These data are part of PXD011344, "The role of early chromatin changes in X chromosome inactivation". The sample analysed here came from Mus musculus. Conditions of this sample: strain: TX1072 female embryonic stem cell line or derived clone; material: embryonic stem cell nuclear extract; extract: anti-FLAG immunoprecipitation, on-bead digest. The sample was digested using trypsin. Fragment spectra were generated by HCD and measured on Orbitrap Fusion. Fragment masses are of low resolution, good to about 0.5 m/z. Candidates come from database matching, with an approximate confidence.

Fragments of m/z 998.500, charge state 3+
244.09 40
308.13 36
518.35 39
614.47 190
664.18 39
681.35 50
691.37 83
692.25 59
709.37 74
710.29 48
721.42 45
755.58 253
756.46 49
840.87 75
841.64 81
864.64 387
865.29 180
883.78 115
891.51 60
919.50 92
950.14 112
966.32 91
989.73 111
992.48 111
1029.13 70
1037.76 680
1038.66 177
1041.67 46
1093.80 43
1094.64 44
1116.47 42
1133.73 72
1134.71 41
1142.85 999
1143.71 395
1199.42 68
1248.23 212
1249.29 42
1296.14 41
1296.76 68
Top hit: GEGTGPPLPLPPAQPGAEGGGDRGAGDRPSPK as its M+1 isotope
Assignment confidence: 0.20
Competing matches: GEGTGPPLPLPPAQ(deam)PGAEGGGDRGAGDRPSPK (confidence 0.10); anything else (confidence 0.70)
Identified fragments (best match): y24++ = 1142.85; y22++ = 1037.76; y27+++ = 864.64; y28+++ = 883.78; precursor-H2O+++ = 992.48; b10 or b21++ = 919.50; b8-H2O = 691.37; y18++ = 840.87; b8 = 709.37; y24-H2O++ = 1133.73; y25++ = 1199.42; y27++ = 1296.14